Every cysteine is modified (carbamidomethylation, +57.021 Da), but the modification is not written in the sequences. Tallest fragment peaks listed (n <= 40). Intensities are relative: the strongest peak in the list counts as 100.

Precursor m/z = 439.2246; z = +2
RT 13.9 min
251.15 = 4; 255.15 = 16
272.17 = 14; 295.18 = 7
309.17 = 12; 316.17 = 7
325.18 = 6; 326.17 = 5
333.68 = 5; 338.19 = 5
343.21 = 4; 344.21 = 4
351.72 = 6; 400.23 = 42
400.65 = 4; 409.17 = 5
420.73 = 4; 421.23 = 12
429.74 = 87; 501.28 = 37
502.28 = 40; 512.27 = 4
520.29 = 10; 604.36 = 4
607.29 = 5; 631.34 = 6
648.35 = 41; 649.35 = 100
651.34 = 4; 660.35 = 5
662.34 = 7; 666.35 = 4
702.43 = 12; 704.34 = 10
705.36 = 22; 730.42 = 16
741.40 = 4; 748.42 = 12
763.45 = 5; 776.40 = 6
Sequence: TAADQLMK [90%]
PTMs: none
Formula: C36H64N10O13S
Calculated mass: 876.4375 Da
Precursor error: -3.3 ppm
Backbone bonds with an ion: 2 of 7
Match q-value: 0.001
Protein match: PilG (pilG, O30384)
Residues: 175-182
Interpreted peaks:
| m/z | ion |
|---|---|
| 705.36 | y6 |
| 776.40 | y7 +A |
Likely interfering peptide: QVFTGAPR, charge 2, m/z 438.24; its peaks: y2 272.17, y3 343.21, y4 400.23, y5 501.28, y6 648.35

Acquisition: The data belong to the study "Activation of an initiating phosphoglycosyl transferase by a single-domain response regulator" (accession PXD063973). Species: Myxococcus xanthus DK 1622. The sample: strain: DK1622 background; material: cells. The proteins underwent trypsin digestion. These are HCD spectra acquired on Orbitrap Exploris 480.